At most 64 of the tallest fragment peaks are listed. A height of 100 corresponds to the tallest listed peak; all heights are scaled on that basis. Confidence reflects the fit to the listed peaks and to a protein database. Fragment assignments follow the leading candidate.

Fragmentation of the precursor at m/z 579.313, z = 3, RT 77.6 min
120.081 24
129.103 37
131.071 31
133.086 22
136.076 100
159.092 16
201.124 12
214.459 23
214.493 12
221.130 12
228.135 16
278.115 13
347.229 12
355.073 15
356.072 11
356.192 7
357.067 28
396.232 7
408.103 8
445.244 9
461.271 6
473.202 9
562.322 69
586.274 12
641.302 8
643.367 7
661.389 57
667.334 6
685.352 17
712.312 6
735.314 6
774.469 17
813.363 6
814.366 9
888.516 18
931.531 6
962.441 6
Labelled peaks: 129.10 y1-H2O, 136.08 imm(Y), 201.12 VT internal, 228.14 b2, 278.12 YN internal, 347.23 y3, 356.19 b3, 461.27 y4, 473.20 NQTE internal, 562.32 y5, 586.27 b5, 643.37 y6-H2O, 661.39 y6, 667.33 b6-H2O, 685.35 b6, 774.47 y7, 888.52 y8, 962.44 b8
Matches:
  INQTEVYNLVTNSLK (prob. 99%)
PTMs: none; Theoretical neutral mass: 1734.9152 Da; Backbone bonds with an ion: 10 of 14; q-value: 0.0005; Taxon: Plasmodium falciparum; Precursor neutral mass: 1734.917 Da; Order not shown by the fragments: I1-N2, T4-E5, S13-K15

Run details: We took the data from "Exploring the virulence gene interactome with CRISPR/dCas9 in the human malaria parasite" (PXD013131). Sample from Plasmodium falciparum 3D7. Experimental condition: strain: 3D7. Proteolysis: trypsin. Fragment spectra were generated by HCD and measured on Q Exactive HF-X.